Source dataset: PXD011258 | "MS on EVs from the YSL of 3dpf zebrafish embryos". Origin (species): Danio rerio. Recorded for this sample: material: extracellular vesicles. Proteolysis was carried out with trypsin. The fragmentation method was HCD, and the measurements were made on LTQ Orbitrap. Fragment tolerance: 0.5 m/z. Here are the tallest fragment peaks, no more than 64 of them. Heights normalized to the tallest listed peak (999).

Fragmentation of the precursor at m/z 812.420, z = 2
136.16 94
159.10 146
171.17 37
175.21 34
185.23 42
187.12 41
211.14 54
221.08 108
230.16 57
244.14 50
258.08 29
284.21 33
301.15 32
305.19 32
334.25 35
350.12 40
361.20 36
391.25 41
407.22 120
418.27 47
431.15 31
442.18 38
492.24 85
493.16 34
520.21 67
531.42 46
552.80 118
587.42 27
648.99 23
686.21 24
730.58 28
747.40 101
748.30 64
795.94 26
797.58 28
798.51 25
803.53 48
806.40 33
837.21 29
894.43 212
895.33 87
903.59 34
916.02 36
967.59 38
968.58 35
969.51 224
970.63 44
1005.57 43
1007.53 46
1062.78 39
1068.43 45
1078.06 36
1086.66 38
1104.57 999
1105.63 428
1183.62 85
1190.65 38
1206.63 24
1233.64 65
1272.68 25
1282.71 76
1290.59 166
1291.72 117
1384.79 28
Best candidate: YGIGEPLFSEAITAR (prob. 0.99)
Modifications: none
Theoretical neutral mass: 1622.8304 Da
Bond coverage: 9 of 14
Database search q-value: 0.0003
Residues whose order the peaks leave open: Y1-G2, S9-E10, A11-A14
Peak labels:
- y(1), 175.21
- y(5), 531.42
- y(7), 747.40
- y(8), 894.43
- y(9), 1007.53
- y(10), 1104.57
- y(10)^2, 552.80
- y(11), 1233.64
- y(12), 1290.59
- b(2), 221.08
- b(3), 334.25
- b(4), 391.25
- b(5), 520.21
- y(4)-18, 442.18
- y(10)-18, 1086.66
- y(12)-18, 1272.68
- a(5), 492.24
- precursor-18^2, 803.53
- y(8) isotope, 895.33
- y(10) isotope, 1105.63
- y(12) isotope, 1291.72